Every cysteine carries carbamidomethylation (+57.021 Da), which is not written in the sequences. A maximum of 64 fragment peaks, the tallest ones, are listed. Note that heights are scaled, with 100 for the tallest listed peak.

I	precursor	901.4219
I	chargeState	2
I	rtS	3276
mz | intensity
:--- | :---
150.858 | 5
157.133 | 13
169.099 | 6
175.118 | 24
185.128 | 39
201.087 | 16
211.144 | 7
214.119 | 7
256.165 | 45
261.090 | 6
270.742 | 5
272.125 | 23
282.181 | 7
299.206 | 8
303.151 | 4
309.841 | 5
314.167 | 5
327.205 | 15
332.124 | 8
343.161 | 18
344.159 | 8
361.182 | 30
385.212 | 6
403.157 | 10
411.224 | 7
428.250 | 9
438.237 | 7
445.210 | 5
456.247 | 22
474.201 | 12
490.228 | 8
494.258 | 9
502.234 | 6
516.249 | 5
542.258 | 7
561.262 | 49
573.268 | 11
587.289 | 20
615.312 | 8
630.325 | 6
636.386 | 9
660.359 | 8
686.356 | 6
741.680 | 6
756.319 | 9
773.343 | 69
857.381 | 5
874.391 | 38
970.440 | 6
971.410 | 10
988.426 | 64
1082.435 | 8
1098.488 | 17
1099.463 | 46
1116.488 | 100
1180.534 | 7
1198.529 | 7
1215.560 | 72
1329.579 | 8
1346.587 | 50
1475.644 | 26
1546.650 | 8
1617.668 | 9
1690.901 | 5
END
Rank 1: LAAAEMVQNTPDAEGER
Confidence: high, 99%
PTMs: none; Precursor mass error: -1.1 ppm; Explained intensity: 82%; Backbone bonds with an ion: 13 of 16; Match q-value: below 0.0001; Taxon: Cupriavidus metallidurans; Neutral mass: 1800.829 Da
What each peak is:
157.133	a2+
175.118	y1+
185.128	b2+
201.087	internal-AE
214.119	internal-AAA
256.165	b3+
261.090	internal-EM
272.125	internal-AAE
299.206	a4+
327.205	b4+
343.161	internal-AAAE
344.159	y3-NH3+
361.182	y3+
428.250	a5+
438.237	b5-H2O+
456.247	b5+
490.228	y4+
561.262	y5+
587.289	b6+
686.356	b7+
756.319	y7-NH3+
773.343	y7+
874.391	y8+
970.440	y9-H2O+
971.410	y9-NH3+
988.426	y9+
1098.488	y10-H2O+
1099.463	y10-NH3+
1116.488	y10+
1198.529	y11-NH3+
1215.560	y11+
1329.579	y12-NH3+
1346.587	y12+
1475.644	y13+
1546.650	y14+

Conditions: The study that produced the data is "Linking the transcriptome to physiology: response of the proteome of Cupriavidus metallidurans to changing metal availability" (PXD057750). Sample: Cupriavidus metallidurans CH34. Recorded for this sample: medium: Tris-buffered mineral salt medium with sodium gluconate. Peptides were produced with trypsin as the protease. Fragmentation was carried out by HCD, with Orbitrap Exploris 480 as the instrument.